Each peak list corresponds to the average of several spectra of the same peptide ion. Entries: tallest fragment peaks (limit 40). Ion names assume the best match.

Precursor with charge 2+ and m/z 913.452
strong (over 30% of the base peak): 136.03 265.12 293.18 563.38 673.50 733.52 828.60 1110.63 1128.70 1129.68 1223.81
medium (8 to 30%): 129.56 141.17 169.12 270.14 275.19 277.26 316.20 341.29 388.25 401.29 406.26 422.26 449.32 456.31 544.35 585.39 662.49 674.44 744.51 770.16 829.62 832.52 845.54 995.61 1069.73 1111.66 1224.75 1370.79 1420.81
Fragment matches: 449.32 -> y5, 563.38 -> y6 +N, 662.49 -> y7 +V, 733.52 -> y8 +A, 832.52 -> y9 +V, 995.61 -> y10 +Y, 1110.63 -> y11 +D, 1223.81 -> y12 +I, 1370.79 -> y13 +F, 770.16 -> y15(2+) +PA, 456.31 -> b5, 141.17 -> b2-H2O, 270.14 -> b3-H2O, 585.39 -> b6-H2O, 136.03 -> imm. Y, 1111.66 -> y11 13C, 1224.75 -> y12 13C
Best hit: GTEPAFIDYVAVNGTGSK
Match confidence: almost certain, 99%
Mods: none; Chemical formula: C81H124N20O28; Theoretical neutral mass: 1824.8894 Da; Matched intensity: 41%

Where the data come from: Sample: Zea mays. Precursor fragmentation: HCD. Fragment masses are of low resolution, good to about 0.5 m/z.